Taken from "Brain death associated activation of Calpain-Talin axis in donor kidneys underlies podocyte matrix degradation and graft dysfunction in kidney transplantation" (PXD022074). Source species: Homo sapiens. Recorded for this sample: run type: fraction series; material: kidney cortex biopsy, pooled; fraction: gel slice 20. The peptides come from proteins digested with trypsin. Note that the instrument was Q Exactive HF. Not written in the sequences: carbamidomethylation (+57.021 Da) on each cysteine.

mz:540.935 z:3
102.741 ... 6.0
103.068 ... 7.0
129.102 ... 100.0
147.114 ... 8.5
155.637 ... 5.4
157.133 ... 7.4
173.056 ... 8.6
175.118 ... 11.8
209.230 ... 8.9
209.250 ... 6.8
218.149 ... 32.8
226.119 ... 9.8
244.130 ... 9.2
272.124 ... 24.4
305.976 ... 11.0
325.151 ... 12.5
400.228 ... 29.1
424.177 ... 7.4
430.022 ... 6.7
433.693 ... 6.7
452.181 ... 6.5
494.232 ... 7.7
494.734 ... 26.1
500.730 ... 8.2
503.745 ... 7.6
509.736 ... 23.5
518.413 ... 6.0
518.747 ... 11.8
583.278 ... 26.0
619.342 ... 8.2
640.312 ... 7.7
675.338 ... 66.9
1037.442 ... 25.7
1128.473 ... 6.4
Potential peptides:
- DGVALKCEESGKEAK, 99%
Modifications: only the fixed ones; Formula: C66H113N19O26S; Calculated mass: 1619.7825 Da; Explained intensity: 58%; Cleavages seen: 7 of 14; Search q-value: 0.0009; Protein's organism: Homo sapiens; Observed mass: 1619.783 Da
Explained peaks:
129.102: y1-H2O+
147.114: y1+
173.056: b2+
218.149: y2+
244.130: a3+
272.124: b3+
325.151: b4-H2O+
583.278: y10++
619.342: y6+
675.338: y12++
1037.442: y9+